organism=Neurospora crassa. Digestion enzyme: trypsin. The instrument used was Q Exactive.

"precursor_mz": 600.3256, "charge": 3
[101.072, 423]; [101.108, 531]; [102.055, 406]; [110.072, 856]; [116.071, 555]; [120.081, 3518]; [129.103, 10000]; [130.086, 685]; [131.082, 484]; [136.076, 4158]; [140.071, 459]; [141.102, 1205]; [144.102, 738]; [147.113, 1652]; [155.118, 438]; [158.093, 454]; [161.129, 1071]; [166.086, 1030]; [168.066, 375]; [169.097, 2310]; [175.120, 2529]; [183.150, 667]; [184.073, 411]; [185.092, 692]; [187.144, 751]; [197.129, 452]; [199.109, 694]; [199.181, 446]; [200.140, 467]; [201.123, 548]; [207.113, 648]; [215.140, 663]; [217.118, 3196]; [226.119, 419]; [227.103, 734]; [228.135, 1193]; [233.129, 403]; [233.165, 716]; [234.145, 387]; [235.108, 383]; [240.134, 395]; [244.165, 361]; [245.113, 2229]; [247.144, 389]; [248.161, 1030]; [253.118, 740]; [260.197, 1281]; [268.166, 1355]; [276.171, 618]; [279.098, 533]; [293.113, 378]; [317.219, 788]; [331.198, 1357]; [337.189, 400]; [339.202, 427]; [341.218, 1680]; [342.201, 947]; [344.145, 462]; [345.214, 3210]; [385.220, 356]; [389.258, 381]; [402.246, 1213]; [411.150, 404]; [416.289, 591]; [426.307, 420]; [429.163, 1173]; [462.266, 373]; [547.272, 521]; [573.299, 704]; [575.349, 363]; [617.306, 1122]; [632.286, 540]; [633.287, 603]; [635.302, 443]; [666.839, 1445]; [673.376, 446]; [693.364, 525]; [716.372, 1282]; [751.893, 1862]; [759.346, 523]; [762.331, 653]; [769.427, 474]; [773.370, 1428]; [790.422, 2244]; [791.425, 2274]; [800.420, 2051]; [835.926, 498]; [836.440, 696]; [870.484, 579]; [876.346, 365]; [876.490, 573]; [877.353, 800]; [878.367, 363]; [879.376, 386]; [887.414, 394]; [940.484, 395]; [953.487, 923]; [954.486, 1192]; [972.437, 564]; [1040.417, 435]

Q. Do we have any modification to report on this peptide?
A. No reportable modification.

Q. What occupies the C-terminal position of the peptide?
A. That is arginine (R).

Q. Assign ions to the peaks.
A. 175.120 y1, 402.246 y3, 673.376 y5, 337.189 y5 2+, 617.306 y10 2+, 666.839 y11 2+, 716.372 y12 2+, 751.893 y13 2+, 800.420 y14 2+, 200.140 b2, 158.093 y1-NH3, 385.220 y3-NH3, 101.108 a1

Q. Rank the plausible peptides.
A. KAPAVVMLSNDRDNLR
Posterior probability: 99%

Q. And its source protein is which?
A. Chromosome disjunction protein 3 (NCU03065, Q7SCS6), residues 188 to 203.